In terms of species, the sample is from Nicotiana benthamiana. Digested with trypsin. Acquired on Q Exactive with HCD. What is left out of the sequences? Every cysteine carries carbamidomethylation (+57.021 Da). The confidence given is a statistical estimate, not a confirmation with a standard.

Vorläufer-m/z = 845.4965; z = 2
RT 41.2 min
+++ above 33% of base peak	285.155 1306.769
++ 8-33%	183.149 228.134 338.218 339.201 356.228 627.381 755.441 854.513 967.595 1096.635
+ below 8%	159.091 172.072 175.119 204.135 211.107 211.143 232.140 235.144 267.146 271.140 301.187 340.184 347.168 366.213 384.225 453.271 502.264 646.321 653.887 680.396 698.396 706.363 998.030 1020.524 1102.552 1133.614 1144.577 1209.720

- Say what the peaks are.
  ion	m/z
y1	175.119
y5	627.381
y6	755.441
y7	854.513
y8	967.595
y9	1096.635
y10	1209.720
y11	1306.769
y11^2+	653.887
b2	228.134
b3	285.155
b4	384.225
b2-NH3	211.107
b3-H2O	267.146
b4-H2O	366.213
a4	356.228
internal NG	172.072
internal PI-CO	183.149
internal PI	211.143
internal NGV	271.140
internal PIE	340.184
internal PIEL	453.271
internal PIELVQ	680.396

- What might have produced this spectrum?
  INGVPIELVQPEILR
Reliability: high, 99%
Lower-ranked matches: none

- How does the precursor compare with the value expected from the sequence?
  Error in ppm: -2.4 (calculated m/z 845.4985).

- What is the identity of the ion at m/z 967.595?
  m/z 967.595 is y8: the last 8 residues (LVQPEILR), charge 1+.

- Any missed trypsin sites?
  There are none.

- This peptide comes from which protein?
  40S ribosomal protein S16-like (LOC104249571, A0A1U7YJR1, Nicotiana sylvestris), residues 42 to 56 (not unique: other genes encoding it, 6).